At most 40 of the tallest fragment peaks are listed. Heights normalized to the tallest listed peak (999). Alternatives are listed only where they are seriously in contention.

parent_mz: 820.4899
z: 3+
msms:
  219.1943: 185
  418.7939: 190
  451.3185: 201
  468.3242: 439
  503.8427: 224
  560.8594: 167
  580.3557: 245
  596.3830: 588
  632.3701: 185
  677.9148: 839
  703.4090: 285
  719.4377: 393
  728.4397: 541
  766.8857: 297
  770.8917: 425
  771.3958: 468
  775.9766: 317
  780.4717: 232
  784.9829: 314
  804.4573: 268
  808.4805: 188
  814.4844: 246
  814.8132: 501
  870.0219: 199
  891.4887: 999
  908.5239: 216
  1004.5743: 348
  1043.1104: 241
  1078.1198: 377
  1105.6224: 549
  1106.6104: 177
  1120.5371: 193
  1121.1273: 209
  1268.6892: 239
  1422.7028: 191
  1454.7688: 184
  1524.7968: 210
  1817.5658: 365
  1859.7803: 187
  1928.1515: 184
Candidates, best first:
* [iTRAQ8plex]-K[iTRAQ8plex]VVAGGAYTLSTASAVTVR (prob. 99%)
Precursor mass error: +4.5 ppm | Matched intensity: 66% | Order not fixed by the main ion series: K1-V2, S14-V16, T17-R19
Peak annotations: 632.3701 (y6) | 703.4090 (y7) | 804.4573 (y8) | 891.4887 (y9) | 1004.5743 (y10) | 1105.6224 (y11) | 1268.6892 (y12) | 1524.7968 (y16) | 418.7939 (b2++) | 468.3242 (b3++) | 503.8427 (b4++) | 560.8594 (b6++) | 596.3830 (b7++) | 677.9148 (b8++) | 728.4397 (b9++) | 784.9829 (b10++) | 1043.1104 (b16++) | 719.4377 (b9-H2O++) | 775.9766 (b10-H2O++) | 870.0219 (b12-H2O++) | 814.4844 (parent-H2O+++) | 814.8132 (parent-NH3+++) | 1106.6104 (y11 isotope)

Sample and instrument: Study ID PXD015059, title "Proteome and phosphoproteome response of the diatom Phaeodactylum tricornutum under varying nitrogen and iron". The biological material was derived from Phaeodactylum tricornutum. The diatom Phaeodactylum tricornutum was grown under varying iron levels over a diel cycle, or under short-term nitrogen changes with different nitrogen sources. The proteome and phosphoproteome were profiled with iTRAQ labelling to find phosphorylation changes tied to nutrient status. The sample: material: cells; fraction: fraction 4. For these measurements the instrument was LTQ Orbitrap Velos.